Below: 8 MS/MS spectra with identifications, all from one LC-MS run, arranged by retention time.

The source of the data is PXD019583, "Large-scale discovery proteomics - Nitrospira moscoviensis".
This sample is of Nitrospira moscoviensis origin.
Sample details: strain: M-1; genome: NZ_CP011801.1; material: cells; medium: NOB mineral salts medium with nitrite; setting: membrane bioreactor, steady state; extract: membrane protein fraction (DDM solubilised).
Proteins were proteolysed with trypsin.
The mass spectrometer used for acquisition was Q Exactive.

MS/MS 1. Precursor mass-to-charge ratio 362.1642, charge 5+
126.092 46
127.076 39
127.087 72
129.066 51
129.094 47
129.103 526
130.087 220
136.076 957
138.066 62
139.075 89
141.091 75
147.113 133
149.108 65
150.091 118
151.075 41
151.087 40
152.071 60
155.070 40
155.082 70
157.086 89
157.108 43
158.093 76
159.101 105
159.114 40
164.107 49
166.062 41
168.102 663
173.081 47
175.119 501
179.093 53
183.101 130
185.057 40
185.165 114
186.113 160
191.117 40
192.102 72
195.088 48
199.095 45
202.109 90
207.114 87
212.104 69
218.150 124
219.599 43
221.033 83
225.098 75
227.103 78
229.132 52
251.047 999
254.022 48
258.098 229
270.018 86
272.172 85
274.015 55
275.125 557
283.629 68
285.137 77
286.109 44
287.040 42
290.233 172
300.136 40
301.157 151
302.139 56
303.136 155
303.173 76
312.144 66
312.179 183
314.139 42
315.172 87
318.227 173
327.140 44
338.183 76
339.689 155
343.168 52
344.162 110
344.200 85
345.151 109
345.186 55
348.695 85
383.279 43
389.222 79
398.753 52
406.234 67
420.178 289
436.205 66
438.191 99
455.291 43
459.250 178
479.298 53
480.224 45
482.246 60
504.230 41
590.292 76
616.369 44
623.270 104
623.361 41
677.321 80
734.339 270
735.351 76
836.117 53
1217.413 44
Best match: HHYAGGPESHGSMFHR 0.99
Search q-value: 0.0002
Matched peaks:
- Imm-Y, 136.076
- b2^2, 138.066
- y1-H2O, 157.108
- y1-NH3, 158.093
- y1, 175.119
- int(GGP), 212.104
- b3^2, 219.599
- b2, 275.125
- b5^2, 283.629
- b6-H2O^2, 303.136
- b6^2, 312.144
- y2, 312.179
- b3-H2O, 420.178
- y7^2, 436.205
- b3, 438.191
- y3, 459.250
- y4, 590.292
- b6, 623.270
- y5, 677.321
- y6, 734.339

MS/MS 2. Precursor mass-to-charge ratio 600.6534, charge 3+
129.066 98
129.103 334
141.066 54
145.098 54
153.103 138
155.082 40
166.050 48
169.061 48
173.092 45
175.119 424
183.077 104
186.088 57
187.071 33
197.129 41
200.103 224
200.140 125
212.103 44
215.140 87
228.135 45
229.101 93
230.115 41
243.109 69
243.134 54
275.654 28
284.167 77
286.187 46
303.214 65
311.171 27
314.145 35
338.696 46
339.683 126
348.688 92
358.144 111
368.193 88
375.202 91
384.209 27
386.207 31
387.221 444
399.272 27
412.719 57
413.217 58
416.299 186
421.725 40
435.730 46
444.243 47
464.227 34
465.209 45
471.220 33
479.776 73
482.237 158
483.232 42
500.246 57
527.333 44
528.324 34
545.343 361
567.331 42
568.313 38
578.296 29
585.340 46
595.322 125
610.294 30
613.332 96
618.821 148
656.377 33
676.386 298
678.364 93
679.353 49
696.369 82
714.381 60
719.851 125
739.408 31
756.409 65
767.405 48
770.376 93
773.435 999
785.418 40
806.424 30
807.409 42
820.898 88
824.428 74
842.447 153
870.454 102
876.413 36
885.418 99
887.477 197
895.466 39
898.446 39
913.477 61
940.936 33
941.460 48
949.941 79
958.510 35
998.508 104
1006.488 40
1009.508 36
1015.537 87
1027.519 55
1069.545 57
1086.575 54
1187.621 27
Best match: EGAKNITAGANPMEIKR 0.99
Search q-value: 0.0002
Matched peaks:
- int(GA), 129.066
- int(TA-CO), 145.098
- int(TA-H2O), 155.082
- b2-H2O, 169.061
- int(TA), 173.092
- y1, 175.119
- int(AN), 186.088
- b2, 187.071
- int(IT-H2O), 197.129
- int(AGA), 200.103
- y3-NH3^2, 200.140
- int(NP), 212.103
- int(IT), 215.140
- int(NI), 228.135
- int(PM), 229.101
- a3, 230.115
- int(GAN), 243.109
- int(EI), 243.134
- y2-NH3, 286.187
- y2, 303.214
- int(AGAN), 314.145
- y5^2, 338.696
- b7-H2O^2, 348.688
- int(PME), 358.144
- b4-H2O, 368.193
- b8-H2O^2, 384.209
- b4, 386.207
- y6^2, 387.221
- y3-NH3, 399.272
- b9-H2O^2, 412.719
- b9-H2O^2 isotope, 413.217
- y3, 416.299
- b9^2, 421.725
- y7-NH3^2, 435.730
- y7^2, 444.243
- b5-H2O, 482.237
- b5, 500.246
- y4-H2O, 527.333
- y4, 545.343
- a6, 585.340
- b6-H2O, 595.322
- b6, 613.332
- y5, 676.386
- b7-H2O, 696.369
- b7, 714.381
- y6-NH3, 756.409
- b8-H2O, 767.405
- y6, 773.435
- b8, 785.418
- b9-H2O, 824.428
- b9, 842.447
- y7-NH3, 870.454
- y7, 887.477
- b10-H2O, 895.466
- b10, 913.477
- y8, 958.510
- y9-NH3, 998.508
- b11-H2O, 1009.508
- y9, 1015.537
- b11, 1027.519
- y10-NH3, 1069.545
- y10, 1086.575
- y11, 1187.621

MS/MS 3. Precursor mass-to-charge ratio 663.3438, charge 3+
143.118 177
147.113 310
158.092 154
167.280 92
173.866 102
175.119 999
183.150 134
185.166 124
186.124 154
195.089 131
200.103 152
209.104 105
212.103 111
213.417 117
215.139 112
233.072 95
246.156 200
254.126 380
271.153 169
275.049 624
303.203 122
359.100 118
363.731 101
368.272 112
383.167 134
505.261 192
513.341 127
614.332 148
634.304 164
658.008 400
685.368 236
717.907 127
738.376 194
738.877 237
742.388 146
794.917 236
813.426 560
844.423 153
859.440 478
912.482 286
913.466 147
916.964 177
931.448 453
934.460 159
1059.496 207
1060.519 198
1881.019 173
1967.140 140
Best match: NRELTAQVQSAREQMAR 0.99
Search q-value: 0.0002
Matched peaks:
- y1-NH3, 158.092
- y1, 175.119
- int(AQ), 200.103
- int(LT), 215.139
- y2, 246.156
- b2-NH3, 254.126
- b2, 271.153
- b3-NH3, 383.167
- y4, 505.261
- b5, 614.332
- y5, 634.304
- b6, 685.368
- y13^2, 738.376
- y13^2 isotope, 738.877
- b13^2, 742.388
- y14^2, 794.917
- b7, 813.426
- y7-NH3, 844.423
- y15^2, 859.440
- b8, 912.482
- y8-NH3, 931.448
- y9-NH3, 1059.496

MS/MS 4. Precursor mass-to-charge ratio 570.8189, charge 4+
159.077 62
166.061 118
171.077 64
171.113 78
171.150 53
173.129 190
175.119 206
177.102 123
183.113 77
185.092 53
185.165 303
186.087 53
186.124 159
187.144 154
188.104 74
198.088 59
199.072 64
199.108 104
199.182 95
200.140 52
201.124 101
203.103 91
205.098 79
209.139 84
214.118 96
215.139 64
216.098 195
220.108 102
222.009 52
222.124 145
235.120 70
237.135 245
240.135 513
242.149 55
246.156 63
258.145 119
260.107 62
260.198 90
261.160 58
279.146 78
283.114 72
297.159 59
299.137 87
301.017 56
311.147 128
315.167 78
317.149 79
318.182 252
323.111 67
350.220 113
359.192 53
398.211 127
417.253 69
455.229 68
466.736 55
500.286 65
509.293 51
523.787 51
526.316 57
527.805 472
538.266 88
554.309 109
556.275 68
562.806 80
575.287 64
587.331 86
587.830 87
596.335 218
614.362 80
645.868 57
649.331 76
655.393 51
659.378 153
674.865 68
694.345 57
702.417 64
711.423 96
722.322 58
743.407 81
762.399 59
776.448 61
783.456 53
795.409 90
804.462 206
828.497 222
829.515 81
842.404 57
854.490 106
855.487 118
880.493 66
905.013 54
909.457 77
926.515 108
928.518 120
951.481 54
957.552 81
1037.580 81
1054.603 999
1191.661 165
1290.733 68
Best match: EKTNTVGFIVHPEANRVQIK 0.99
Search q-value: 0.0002
Matched peaks:
- b2-H2O, 240.135
- b2, 258.145
- y2, 260.198
- int(NTV-H2O), 297.159
- int(TNT-H2O), 299.137
- int(NTV), 315.167
- int(TNT), 317.149
- int(GFI), 318.182
- int(IVH), 350.220
- b3, 359.192
- int(VGFI), 417.253
- b4-H2O, 455.229
- y9^2, 527.805
- b5-H2O, 556.275
- y10-H2O^2, 587.331
- y10-H2O^2 isotope, 587.830
- y10^2, 596.335
- y11^2, 645.868
- y12^2, 702.417
- b14^2, 762.399
- y14^2, 804.462
- y8, 957.552
- y9-NH3, 1037.580
- y9, 1054.603
- y10, 1191.661
- y11, 1290.733

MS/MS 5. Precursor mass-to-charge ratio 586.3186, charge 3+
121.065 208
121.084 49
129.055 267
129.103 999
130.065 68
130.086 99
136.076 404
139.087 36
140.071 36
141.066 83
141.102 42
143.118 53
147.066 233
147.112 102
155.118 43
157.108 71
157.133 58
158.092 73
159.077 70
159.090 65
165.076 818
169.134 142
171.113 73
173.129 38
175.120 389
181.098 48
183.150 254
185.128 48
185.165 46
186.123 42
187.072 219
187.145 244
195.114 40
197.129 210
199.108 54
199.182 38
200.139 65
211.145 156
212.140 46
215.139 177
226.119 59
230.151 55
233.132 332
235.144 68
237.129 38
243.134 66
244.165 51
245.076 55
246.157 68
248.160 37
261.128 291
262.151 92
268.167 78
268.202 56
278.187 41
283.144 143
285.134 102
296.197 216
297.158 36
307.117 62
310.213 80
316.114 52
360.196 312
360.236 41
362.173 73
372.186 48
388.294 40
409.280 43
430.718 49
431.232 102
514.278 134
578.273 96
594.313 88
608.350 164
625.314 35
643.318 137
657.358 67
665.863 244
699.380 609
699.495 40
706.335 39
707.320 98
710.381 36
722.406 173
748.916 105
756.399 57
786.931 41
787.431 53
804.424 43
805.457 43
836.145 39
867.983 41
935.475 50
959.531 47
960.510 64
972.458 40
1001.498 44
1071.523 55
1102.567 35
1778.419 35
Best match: M[+15.9949]LVPIVVEQTNRGER 0.99
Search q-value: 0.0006
Matched peaks:
- y1-H2O, 157.108
- y1-NH3, 158.092
- y1, 175.120
- y3^2, 181.098
- b2-CH4SO, 197.129
- a2, 233.132
- b2, 261.128
- b3-CH4SO, 296.197
- int(LVP), 310.213
- b3, 360.196
- int(VPIV), 409.280
- y7^2, 430.718
- y10^2, 594.313
- y12^2, 699.380
- y13^2, 748.916
- y14^2, 805.457
- y8-NH3, 972.458
- y9-NH3, 1071.523
Likely co-fragmented peptide: TKPTYVGGMLEM[+15.9949]ANAR (3+, m/z 585.63): b2 230.151, y2 246.157, y5 578.273, y6 707.320, b8 804.424, b9 935.475

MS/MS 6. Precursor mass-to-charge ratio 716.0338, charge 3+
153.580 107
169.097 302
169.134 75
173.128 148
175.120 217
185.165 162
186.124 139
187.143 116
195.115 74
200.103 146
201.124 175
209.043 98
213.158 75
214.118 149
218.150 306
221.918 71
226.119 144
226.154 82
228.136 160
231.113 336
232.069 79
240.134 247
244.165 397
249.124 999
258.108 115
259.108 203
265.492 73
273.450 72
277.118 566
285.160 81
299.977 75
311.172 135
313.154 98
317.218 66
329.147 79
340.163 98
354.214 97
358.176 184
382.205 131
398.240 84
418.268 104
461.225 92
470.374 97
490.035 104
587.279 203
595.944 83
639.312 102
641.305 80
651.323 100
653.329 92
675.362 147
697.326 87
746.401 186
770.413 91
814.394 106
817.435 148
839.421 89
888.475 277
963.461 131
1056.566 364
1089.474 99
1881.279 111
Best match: EFVGDGKSAAQPAAAAQETVKA 0.90
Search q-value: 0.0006
Matched peaks:
- y2-NH3, 201.124
- int(AAA), 214.118
- y2, 218.150
- int(PAA), 240.134
- a2, 249.124
- b2-H2O, 259.108
- b2, 277.118
- int(PAAA), 311.172
- y3, 317.218
- int(AQE), 329.147
- b3-H2O, 358.176
- int(PAAAA), 382.205
- y4, 418.268
- y6, 675.362
- y7, 746.401
- y8, 817.435
- y9, 888.475
- y11, 1056.566

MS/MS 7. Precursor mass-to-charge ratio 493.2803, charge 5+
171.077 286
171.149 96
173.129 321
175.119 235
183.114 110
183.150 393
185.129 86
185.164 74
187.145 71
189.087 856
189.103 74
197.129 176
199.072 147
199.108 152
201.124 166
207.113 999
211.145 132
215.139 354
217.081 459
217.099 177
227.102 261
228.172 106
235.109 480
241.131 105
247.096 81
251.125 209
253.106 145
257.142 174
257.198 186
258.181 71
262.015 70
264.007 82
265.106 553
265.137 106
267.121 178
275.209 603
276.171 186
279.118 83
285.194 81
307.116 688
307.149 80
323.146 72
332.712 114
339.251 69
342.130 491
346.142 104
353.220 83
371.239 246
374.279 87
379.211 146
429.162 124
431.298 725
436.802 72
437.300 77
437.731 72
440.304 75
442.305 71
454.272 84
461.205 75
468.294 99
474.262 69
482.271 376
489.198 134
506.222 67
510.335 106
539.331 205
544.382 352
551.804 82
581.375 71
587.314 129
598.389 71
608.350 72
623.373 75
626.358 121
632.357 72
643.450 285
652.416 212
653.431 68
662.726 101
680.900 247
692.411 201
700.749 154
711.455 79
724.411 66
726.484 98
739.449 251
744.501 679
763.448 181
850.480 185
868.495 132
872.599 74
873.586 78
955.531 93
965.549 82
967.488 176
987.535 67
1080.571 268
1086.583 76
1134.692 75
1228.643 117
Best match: FSELTRPIASPEDFKTVIGVKK 0.99
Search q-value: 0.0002
Matched peaks:
- a2, 207.113
- b2-H2O, 217.099
- b2, 235.109
- y2-H2O, 257.198
- y2-NH3, 258.181
- y2, 275.209
- int(GVK), 285.194
- int(PED), 342.130
- b3-H2O, 346.142
- int(LTR), 371.239
- y3, 374.279
- int(SPED), 429.162
- y4, 431.298
- y8^2, 436.802
- y8^2 isotope, 437.300
- int(KTVI), 442.305
- y12^3, 454.272
- int(LTRP), 468.294
- int(PEDF), 489.198
- y9^2, 510.335
- y5, 544.382
- b10^2, 551.804
- y11-H2O^2, 623.373
- y6, 643.450
- y18^3, 662.726
- y12^2, 680.900
- y13^2, 724.411
- y7-H2O, 726.484
- y7, 744.501
- y8, 872.599
- y10, 1134.692

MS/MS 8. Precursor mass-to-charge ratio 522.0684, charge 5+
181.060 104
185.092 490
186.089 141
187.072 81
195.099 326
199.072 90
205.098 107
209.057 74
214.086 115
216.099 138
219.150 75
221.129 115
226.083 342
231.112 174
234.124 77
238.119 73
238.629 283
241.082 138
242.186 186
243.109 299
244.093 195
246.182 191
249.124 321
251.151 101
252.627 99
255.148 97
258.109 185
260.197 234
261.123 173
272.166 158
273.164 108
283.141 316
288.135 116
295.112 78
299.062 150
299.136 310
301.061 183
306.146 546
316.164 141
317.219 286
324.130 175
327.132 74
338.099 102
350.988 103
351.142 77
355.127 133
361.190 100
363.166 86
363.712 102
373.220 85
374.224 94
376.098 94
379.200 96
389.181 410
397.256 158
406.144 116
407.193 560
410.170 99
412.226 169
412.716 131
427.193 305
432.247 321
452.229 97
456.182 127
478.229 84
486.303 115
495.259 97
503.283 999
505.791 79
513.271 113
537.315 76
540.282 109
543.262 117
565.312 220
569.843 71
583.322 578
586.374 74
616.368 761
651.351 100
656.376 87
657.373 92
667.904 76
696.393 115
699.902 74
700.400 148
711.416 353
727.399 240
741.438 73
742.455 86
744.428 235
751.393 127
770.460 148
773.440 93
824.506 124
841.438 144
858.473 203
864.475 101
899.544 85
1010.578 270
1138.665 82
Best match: TGFTPGQENEFM[+15.9949]IKWLKGEHIK 0.99
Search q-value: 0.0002
Matched peaks:
- y2-H2O, 242.186
- y2, 260.197
- int(PGQ), 283.141
- b3-H2O, 288.135
- b3, 306.146
- int(GEH), 324.130
- a4, 379.200
- b4-H2O, 389.181
- y3, 397.256
- b4, 407.193
- int(KGEH), 452.229
- y8^2, 505.791
- b6-H2O, 543.262
- y5-H2O, 565.312
- y9^2, 569.843
- y5, 583.322
- y11-CH4SO^2, 667.904
- y11^2, 699.902
- y6, 711.416
- y12-CH4SO^2, 741.438
- y12^2, 773.440
- y7, 824.506
- y8, 1010.578
- y9, 1138.665